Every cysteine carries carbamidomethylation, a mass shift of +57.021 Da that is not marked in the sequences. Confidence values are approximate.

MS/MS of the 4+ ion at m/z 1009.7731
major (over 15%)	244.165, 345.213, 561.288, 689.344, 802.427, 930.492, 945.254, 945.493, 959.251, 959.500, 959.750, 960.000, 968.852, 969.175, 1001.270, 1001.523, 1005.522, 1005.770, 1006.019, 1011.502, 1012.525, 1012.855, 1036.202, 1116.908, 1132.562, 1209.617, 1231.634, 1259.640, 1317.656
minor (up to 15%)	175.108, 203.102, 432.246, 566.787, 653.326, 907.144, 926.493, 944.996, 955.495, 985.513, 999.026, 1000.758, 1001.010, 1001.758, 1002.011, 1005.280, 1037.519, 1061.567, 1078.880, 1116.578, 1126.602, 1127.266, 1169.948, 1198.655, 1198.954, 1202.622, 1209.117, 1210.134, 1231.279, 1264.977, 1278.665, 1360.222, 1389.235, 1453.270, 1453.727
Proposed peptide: TTGPSSEGHPAALVVSKLSLRWALMEGQMAQLQESTPK [90%]
Modifications: none
Formula: C175H287N49O56S2
Monoisotopic mass: 4035.0558 Da
Mass error: +1.9 ppm
Bond coverage: 15 of 37
Species: Homo sapiens
Order not shown by the fragments: P4-H9, P10-V14, V15-K17, L18-E26, G27-Q28, P37-K38
Ions assigned:
1006.019: parent-17^4 M+2
1005.770: parent-17^4 M+1
959.750: y36^4 M+2
1001.523: y9
960.000: y36^4 M+3
1005.522: parent-17^4
1012.855: b29^3 M+1
244.165: y2
959.500: y36^4 M+1
345.213: y3
689.344: y6
930.492: y8
802.427: y7
1116.908: b32^3 M+1
1012.525: b29^3
959.251: y36^4
1132.562: y10
968.852: b28^3
1036.202: b30^3
945.254: y35^4 M+1
1259.640: y35^3
561.288: y5
1317.656: y12
1209.617: y21^2 M+1
1005.280: parent-18^4
432.246: y4
907.144: b26^3
1078.880: b31^3
1116.578: b32^3
1264.977: b36^3
203.102: b2
1278.665: y36^3
1231.279: b35^3
566.787: y10^2
944.996: y35^4
1061.567: y29^3
175.108: a2
1360.222: b26^2
1209.117: y21^2
653.326: b14^2

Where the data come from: The sample under study is from Homo sapiens. Digested with trypsin. The spectra were recorded with HCD fragmentation.